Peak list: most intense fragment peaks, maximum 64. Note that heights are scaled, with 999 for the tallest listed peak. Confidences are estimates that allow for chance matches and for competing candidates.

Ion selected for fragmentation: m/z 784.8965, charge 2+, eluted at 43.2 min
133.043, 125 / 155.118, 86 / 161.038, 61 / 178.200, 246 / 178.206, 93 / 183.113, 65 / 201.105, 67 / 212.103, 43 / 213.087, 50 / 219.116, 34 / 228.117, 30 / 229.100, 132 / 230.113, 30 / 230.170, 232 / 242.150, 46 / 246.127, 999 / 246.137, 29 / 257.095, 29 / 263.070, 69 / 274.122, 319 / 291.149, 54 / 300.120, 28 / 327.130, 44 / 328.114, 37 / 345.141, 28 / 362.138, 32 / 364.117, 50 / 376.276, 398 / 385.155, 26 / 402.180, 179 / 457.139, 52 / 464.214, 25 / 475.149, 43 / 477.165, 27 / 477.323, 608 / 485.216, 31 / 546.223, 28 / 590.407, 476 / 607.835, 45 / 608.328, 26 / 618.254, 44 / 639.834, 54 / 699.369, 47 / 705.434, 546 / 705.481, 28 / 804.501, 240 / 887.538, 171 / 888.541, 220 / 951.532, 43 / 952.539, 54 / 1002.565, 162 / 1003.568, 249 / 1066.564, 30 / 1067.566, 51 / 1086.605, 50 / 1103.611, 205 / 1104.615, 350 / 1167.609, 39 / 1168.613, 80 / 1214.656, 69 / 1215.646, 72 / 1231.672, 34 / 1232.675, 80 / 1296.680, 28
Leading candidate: C[+57.0215]LQTDM[+15.9949]VDITK[+229.1629] - 99%
Molecular formula: C62[13C]4H114N15[15N]O23S2 | Explained intensity: 66% | Bond coverage: 9 of 10 | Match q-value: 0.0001 | Protein: N-acetyltransferase 8F1 (Nat8f1, Q9JIZ0) | Residues: 89-99 | Species: Mus musculus
Ion assignments: a1 = 133.04, internal-QT-H2O = 212.10, internal-QT = 230.11, intact tag = 230.17, internal-LQ = 242.15, a2 = 246.13, internal-DM[+15.9949] = 263.07, b2 = 274.12, internal-QTD-H2O = 327.13, internal-QTD = 345.14, internal-DM[+15.9949]V = 362.14, internal-TDM[+15.9949] = 364.12, y1 = 376.28, b3-NH3 = 385.16, b3 = 402.18, internal-DM[+15.9949]VD = 477.17, y2 = 477.32, b4-H2O = 485.22, y3 = 590.41, b5 = 618.25, y4 = 705.43, y5 = 804.50, y6-CH4SO = 887.54, y6 = 951.53, y7-CH4SO = 1002.57, y7 = 1066.56, y8-CH4SO = 1103.61, y8 = 1167.61, y9-CH4SO = 1231.67

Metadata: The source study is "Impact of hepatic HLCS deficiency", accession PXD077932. This sample is of Mus musculus origin. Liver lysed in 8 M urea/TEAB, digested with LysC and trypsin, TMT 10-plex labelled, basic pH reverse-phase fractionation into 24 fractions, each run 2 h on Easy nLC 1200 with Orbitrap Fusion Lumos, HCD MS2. The sample: run type: fraction series; material: liver; genotype: Hlcs floxed; time: 24 h fasted; tmt mix: eGFP-injected control and iCre-injected Hlcs liver knockout; fraction: 11. Proteins were digested with trypsin. Fragmentation: HCD; instrument: Orbitrap Fusion Lumos.